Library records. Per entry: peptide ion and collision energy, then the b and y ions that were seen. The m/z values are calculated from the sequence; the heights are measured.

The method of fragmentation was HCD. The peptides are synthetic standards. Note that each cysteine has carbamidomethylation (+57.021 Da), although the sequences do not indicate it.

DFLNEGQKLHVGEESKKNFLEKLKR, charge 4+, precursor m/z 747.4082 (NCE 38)
263.103 | 100.0 b2
175.119 | 70.7 y1
1047.631 | 59.7 y8
853.483 | 47.8 y14++
544.393 | 39.9 y4
933.588 | 38.1 y7
673.436 | 36.6 y5
786.520 | 35.9 y6
903.018 | 35.2 y15++
971.547 | 32.3 y16++
1175.726 | 26.0 y9
588.367 | 19.2 y9++
1028.089 | 16.4 y17++
416.298 | 14.9 y3
871.149 | 14.0 y22+++
695.930 | 13.4 y11++
303.214 | 12.8 y2
376.187 | 12.8 b3
833.134 | 9.0 y21+++
760.451 | 8.8 y12++
790.120 | 7.7 y20+++
524.319 | 7.5 y8++
1092.137 | 7.0 y18++
895.473 | 6.5 b23+++
1045.531 | 6.1 b9
728.427 | 6.1 y18+++
648.034 | 5.8 y16+++
652.414 | 5.7 y10++
641.333 | 5.1 b11++
908.843 | 5.1 y23+++
467.298 | 4.5 y7++
1184.677 | 4.4 y20++
490.230 | 3.8 b4
591.799 | 3.6 b10++
1303.821 | 3.3 y10
1390.853 | 3.3 y11
824.973 | 3.2 y13++
619.272 | 2.4 b5
393.763 | 1.9 y6++

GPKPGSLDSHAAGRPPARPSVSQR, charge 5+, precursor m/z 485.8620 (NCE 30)
483.939 | 100.0 y14+++
682.691 | 70.4 y20+++
596.979 | 53.9 y17+++
558.636 | 49.7 y16+++
155.081 | 39.2 b2
529.626 | 33.4 y15+++
663.684 | 26.4 y19+++
547.807 | 25.0 y10++
460.260 | 23.1 y13+++
524.283 | 16.1 b6
283.176 | 15.5 b3
752.394 | 13.6 b8
634.673 | 11.7 y18+++
715.042 | 9.9 y21+++
444.565 | 6.2 b14+++
673.363 | 5.5 y6
488.746 | 5.4 b10++
175.119 | 4.7 y1
839.426 | 4.4 b9
365.540 | 4.0 y10+++
390.210 | 3.6 y3
499.281 | 3.5 y9++
437.251 | 3.2 b5
337.185 | 3.1 y6++
436.581 | 2.8 y12+++
637.367 | 2.6 b7
376.701 | 2.5 b8++
646.342 | 2.2 b20+++
725.405 | 1.9 y14++
380.229 | 1.5 b4
415.236 | 1.4 y7++
666.344 | 1.3 b14++
689.887 | 1.1 y13++
576.310 | 1.1 y5
303.178 | 0.9 y2
262.645 | 0.9 b6++
319.187 | 0.7 b7++

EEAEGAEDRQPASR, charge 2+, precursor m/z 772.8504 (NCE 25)
543.768 | 100.0 y10++
643.808 | 94.7 y12++
714.401 | 71.4 y6
831.300 | 50.6 b8
708.329 | 46.9 y13++
430.241 | 10.1 y4
829.427 | 10.0 y7
716.273 | 8.9 b7
415.217 | 8.9 y7++
1115.460 | 8.5 b10
558.299 | 8.1 y5
175.119 | 6.4 y1

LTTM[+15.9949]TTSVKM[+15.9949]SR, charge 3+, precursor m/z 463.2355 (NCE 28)
587.284 | 100.0 y10++
637.808 | 76.2 y11++
463.242 | 29.2 y8++
536.760 | 22.5 y9++
215.139 | 17.6 b2
925.477 | 8.2 y8
723.382 | 4.9 y6
824.429 | 4.9 y7
409.186 | 3.6 y3
636.350 | 3.3 y5
412.718 | 2.8 y7++
362.195 | 2.0 y6++
262.151 | 1.8 y2
269.144 | 1.3 y4++
607.294 | 1.3 b11++
175.119 | 1.2 y1
318.679 | 0.9 y5++
1072.513 | 0.6 y9

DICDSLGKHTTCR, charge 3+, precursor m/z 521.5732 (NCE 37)
674.304 | 100.0 y5
667.801 | 65.5 y11++
859.420 | 58.3 y7
537.245 | 55.1 y4
530.272 | 37.9 y9++
587.785 | 26.6 y10++
436.197 | 20.1 y3
337.656 | 19.6 y5++
430.214 | 19.3 y7++
175.119 | 15.7 y1
486.756 | 15.2 y8++
802.399 | 14.2 y6
229.118 | 13.4 b2
972.504 | 12.0 y8
1059.536 | 9.8 y9
335.150 | 5.6 y2
401.703 | 4.5 y6++
389.149 | 1.6 b3
1174.563 | 1.3 y10
724.343 | 1.0 y12++